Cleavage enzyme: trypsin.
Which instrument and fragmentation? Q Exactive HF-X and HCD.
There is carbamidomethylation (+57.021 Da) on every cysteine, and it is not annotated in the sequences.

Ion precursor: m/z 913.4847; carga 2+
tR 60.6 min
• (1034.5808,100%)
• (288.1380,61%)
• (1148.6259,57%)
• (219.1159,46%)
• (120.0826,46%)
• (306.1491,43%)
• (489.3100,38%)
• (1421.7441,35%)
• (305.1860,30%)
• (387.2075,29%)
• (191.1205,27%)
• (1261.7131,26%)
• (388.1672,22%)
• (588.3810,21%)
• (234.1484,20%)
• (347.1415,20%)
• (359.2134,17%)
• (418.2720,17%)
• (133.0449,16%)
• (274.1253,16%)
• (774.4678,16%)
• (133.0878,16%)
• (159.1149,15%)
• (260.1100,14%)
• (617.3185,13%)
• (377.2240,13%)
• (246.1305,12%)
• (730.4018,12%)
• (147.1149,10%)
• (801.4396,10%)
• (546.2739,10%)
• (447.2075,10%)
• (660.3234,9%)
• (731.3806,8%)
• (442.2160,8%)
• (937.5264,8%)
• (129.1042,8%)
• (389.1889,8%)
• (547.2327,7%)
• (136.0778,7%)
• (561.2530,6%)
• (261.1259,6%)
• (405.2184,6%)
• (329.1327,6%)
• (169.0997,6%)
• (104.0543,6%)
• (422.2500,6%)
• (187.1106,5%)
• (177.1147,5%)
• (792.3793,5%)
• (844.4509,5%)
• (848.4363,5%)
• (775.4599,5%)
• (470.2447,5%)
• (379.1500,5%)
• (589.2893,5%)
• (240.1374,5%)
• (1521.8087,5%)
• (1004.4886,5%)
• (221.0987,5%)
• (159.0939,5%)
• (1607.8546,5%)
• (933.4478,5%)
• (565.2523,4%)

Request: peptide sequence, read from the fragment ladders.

Precursor: m/z 913.4847; charge: 2+; neutral mass: 1824.955 Da.

With water plus a proton (19.018) as the starting point, the y ladder from the C-terminus reads:
y1 147.1149: +128.0971 = K
y2 234.1484: +87.0335 = S
y3 305.1860: +71.0376 = A
y4 418.2720: +113.0860 = L/I
y5 489.3100: +71.0380 = A
y6 588.3810: +99.0710 = V
y7 774.4678: +186.0868 = W
y8 937.5264: +163.0586 = Y
y9 1034.5808: +97.0544 = P
y10 1148.6259: +114.0451 = N
y11 1261.7131: +113.0872 = L/I
y12 1421.7441: +160.0310 = C(+57.02)
y14 1607.8546: +186.1105 = a gap (could be S + V, in either order)
From the last y ion to the intact peptide (MH+): 218.11 = a gap (could be A + F, in either order)

From the N-terminus, the b series, with one proton (1.007) as its origin:
b2 219.1159: +218.1086 = a gap (could be A + F, in either order)
b3 306.1491: +87.0332 = S
b4 405.2184: +99.0693 = V
b5 565.2523: +160.0339 = C(+57.02)
b7 792.3793: +227.1270 = a gap (could be A + R, or L/I + N, or Q + V, in either order)

From these steps alone: <gap 218.1086>SVCLNPYWVALASK. Any L could be I.

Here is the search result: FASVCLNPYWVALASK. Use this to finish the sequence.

218.1086: FA, 218.106 by calculation
Whole peptide: calculated 1824.923 Da, measured 1824.955.

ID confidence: 99%
Fragment annotation:
120.0826 → imm(F)
129.1042 → y1-H2O
133.0449 → imm(C(cam))
136.0778 → imm(Y)
147.1149 → y1
159.0939 → imm(W)
159.1149 → internal-SV-CO
169.0997 → internal-SV-H2O
187.1106 → internal-SV
191.1205 → a2
219.1159 → b2
234.1484 → y2
246.1305 → internal-CL-CO
260.1100 → internal-VC
261.1259 → internal-PY
274.1253 → internal-CL
288.1380 → b3-H2O
305.1860 → y3
306.1491 → b3
329.1327 → internal-SVC-H2O
347.1415 → internal-SVC
377.2240 → a4
387.2075 → b4-H2O
388.1672 → internal-CLN
405.2184 → b4
418.2720 → y4
447.2075 → internal-PYW
489.3100 → y5
561.2530 → internal-NPYW
565.2523 → b5
588.3810 → y6
617.3185 → internal-PYWVA
660.3234 → b6-H2O
730.4018 → internal-PYWVAL
774.4678 → y7
792.3793 → b7
937.5264 → y8
1034.5808 → y9
1148.6259 → y10
1261.7131 → y11
1421.7441 → y12
1607.8546 → y14